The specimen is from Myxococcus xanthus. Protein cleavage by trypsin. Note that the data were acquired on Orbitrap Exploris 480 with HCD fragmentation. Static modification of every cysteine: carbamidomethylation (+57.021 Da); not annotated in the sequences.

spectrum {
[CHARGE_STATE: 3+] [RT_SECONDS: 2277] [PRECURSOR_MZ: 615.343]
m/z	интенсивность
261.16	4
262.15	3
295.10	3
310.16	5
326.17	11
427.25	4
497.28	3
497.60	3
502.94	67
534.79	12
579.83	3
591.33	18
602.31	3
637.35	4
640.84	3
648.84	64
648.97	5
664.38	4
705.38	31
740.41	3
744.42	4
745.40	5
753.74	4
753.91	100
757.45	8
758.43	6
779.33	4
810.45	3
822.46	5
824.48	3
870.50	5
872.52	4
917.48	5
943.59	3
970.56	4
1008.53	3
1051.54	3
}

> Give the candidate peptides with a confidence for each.
[Gln->pyro-Glu]-QLLPLDLFQRPEHVR
Estimated confidence: 0.99

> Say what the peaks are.
internal LF (261.16), internal PLD (326.17), y12(3+) (502.94), y8(2+) (534.79), y9(2+) (591.33), y5 (637.35), y10(2+) (648.84), y11(2+) (705.38), y12-NH3(2+) (745.40), y12(2+) (753.91), y13(2+) (810.45), y8-NH3 (1051.54)